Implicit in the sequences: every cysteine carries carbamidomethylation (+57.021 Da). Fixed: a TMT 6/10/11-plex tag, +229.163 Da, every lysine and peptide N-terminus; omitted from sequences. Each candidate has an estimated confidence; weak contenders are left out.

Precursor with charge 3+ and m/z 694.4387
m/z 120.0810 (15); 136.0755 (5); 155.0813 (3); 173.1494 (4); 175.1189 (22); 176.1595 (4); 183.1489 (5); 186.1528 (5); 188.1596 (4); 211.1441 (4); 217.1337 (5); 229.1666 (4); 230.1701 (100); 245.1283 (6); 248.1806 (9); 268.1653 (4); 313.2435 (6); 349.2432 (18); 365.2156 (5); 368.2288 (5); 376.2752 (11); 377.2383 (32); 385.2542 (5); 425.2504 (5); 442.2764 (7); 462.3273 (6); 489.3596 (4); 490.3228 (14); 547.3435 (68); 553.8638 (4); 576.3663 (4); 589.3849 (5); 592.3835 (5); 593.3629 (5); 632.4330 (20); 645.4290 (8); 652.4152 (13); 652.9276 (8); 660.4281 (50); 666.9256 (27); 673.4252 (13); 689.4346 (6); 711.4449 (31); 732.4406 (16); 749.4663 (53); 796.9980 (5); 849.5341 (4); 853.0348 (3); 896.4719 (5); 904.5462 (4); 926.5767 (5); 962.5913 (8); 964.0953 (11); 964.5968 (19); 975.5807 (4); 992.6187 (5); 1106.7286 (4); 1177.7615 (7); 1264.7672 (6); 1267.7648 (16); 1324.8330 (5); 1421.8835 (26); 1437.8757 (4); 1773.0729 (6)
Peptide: FLGIPFAKPPLGPLR
Conf.: very high
Mods: only the fixed ones | Precursor error: -1.2 ppm | Share of listed intensity explained: 77% | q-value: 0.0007 | Observed mass: 2080.294 Da | Order not fixed by the main ion series: P10-L11, P13-L14
Fragment ions:
175.1189 → y1
385.2542 → y3
442.2764 → y4
652.4152 → y6
749.4663 → y7
1106.7286 → y8
553.8638 → y8^2
1177.7615 → y9
589.3849 → y9^2
1324.8330 → y10
1421.8835 → y11
711.4449 → y11^2
853.0348 → y14^2
377.2383 → b1
490.3228 → b2
547.3435 → b3
660.4281 → b4
904.5462 → b6
975.5807 → b7
666.9256 → b8^2
368.2288 → y3-NH3
425.2504 → y4-NH3
732.4406 → y7-NH3
349.2432 → a1
462.3273 → a2
632.4330 → a4
155.0813 → int. GP
183.1489 → int. IP-CO
211.1441 → int. IP
217.1337 → int. PF-CO
245.1283 → int. PF
268.1653 → int. GIP
365.2156 → int. PPLG
576.3663 → int. FAK
673.4252 → int. PFAK
120.0810 → imm F
230.1701 → whole tag

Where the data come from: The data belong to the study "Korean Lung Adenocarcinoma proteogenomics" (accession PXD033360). The biological material was derived from Homo sapiens. The sample: material: lung tissue; clinical group: never-smoker lung adenocarcinoma without EGFR or ALK alteration; extract: tryptic peptides, high-pH reversed-phase fraction, global proteome; fraction: 19. Digested with trypsin. Acquisition: HCD on Q Exactive.